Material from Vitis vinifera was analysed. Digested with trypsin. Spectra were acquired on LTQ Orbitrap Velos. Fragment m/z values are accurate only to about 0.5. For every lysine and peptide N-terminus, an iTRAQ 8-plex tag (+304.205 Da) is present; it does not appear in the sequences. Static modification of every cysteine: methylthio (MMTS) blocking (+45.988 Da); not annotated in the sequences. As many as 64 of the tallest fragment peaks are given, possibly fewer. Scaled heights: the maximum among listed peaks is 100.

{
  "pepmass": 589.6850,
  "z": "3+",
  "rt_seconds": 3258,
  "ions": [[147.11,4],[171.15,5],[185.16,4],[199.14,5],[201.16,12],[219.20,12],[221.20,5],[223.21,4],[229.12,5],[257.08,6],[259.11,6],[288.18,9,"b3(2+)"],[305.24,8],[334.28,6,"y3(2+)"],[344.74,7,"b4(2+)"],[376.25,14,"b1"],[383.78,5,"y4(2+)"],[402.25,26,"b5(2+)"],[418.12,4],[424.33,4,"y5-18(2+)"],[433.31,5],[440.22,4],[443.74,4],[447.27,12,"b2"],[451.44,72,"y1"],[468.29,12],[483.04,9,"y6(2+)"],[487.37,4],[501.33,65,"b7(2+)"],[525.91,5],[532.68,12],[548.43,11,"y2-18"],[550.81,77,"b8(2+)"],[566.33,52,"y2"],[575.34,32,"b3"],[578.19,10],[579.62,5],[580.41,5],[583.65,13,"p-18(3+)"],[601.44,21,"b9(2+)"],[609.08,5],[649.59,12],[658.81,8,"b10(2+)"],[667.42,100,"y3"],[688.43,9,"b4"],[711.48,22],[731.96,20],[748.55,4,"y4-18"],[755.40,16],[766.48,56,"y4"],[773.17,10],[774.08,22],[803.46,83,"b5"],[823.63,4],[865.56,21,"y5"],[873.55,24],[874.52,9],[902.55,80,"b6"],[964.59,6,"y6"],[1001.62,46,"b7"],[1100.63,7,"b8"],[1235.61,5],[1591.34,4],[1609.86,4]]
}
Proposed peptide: AAQLDVVVTN(+0.98)K, firm
Modifications: deamidation on N10
Molecular formula: C64[13C]14H135N19[15N]2O24
Calculated monoisotopic mass: 1766.0399 Da
Bond coverage: 10 of 10
Precursor neutral mass: 1766.033 Da
Residues whose order the peaks leave open: none